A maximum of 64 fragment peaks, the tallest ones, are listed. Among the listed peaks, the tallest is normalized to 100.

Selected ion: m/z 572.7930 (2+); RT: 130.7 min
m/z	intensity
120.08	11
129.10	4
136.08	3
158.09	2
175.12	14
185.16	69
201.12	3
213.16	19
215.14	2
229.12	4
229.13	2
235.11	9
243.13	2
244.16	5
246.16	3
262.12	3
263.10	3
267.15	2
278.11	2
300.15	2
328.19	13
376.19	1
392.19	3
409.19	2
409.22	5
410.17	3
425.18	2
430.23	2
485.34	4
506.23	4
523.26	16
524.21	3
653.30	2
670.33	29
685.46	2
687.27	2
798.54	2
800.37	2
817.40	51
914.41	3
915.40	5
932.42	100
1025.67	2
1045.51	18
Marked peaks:
mz,ion
175.12,y1 +R
246.16,y2 +A
409.22,y3 +Y
523.26,y4 +N
670.33,y5 +F
817.40,y6 +F
932.42,y7 +D
1045.51,y8 +L
213.16,b2 +VL
328.19,b3 +D
158.09,y1-NH3
229.13,y2-NH3
392.19,y3-NH3
506.23,y4-NH3
653.30,y5-NH3
800.37,y6-NH3
914.41,y7-H2O
915.40,y7-NH3
185.16,a2
201.12,internal-LD-CO
229.12,internal-LD
235.11,internal-YA
262.12,internal-FN
263.10,internal-DF
278.11,internal-NY
376.19,internal-LDF
409.19,internal-FFN
410.17,internal-DFF
425.18,internal-FNY
524.21,internal-DFFN
120.08,F immonium
136.08,Y immonium
Candidate: VLDFFNYAR
Certainty: confident, 99%
Could also be: n/a
Theoretical neutral mass: 1143.5713 Da; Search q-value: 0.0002; Protein: NADH-ubiquinone oxidoreductase 20 kDa subunit (NAMH_1422, B9L626); Location: 4-12; Observed mass: 1143.571 Da; Order not fixed by the main ion series: none

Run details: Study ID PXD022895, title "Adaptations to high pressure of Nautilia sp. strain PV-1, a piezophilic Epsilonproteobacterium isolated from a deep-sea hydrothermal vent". Biological source: Nautilia sp. PV-1. The study examines how hydrostatic pressure affects protein expression in a piezophilic, thermophilic, chemolithoautotrophic deep-sea vent bacterium. Cells were grown in a high-pressure continuous culture at high pressure (20 MPa) and low pressure, and in low-pressure batch culture, and compared by label-free spectral-counting proteomics with two biological and two technical replicates. The sample: strain: PV-1; material: cells; genome: NZ_CP026530. Enzyme: trypsin. Instrument = Q Exactive HF.